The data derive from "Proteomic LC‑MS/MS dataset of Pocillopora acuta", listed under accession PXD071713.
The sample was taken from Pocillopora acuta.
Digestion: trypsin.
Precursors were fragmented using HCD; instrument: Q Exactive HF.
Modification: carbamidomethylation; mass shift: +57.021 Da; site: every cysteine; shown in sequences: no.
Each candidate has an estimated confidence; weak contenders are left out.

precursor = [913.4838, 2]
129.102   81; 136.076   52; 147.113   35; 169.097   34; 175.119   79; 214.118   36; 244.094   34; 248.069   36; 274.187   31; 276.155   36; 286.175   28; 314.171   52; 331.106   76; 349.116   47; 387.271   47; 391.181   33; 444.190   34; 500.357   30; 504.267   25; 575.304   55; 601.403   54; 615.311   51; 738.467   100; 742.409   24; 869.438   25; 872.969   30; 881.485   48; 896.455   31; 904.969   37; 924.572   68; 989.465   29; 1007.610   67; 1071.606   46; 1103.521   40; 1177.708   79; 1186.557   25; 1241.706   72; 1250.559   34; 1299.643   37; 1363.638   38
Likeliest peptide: VNENQGLM[Oxidation]SVHTLLVR
Posterior probability: 99%
Also possible: nothing close
Theoretical neutral mass: 1824.9516 Da
Mass error: +0.8 ppm
Bonds covered: 11 of 15
Observed mass: 1824.953 Da
Stretches of unproven order: V1-N2, N4-Q5, G6-L7, S9-V10
Identified fragments: {"175.119": "y1", "214.118": "b2", "274.187": "y2", "387.271": "y3", "500.357": "y4", "601.403": "y5", "738.467": "y6", "742.409": "y13²⁺", "881.485": "prec-CH4SO²⁺", "904.969": "prec-NH3²⁺", "924.572": "y8", "1071.606": "y9", "1177.708": "y11-CH4SO", "1241.706": "y11"}
Apparently also in the isolation window: CSTILM[Oxidation]NGEEVALDEK, 2+, precursor 912.92. Ions: y1 147.113, b2 248.069, y2 276.155, b3 349.116, y3 391.181, y4 504.267, y5 575.304, y10 1103.521, y11 1250.559, y12 1363.638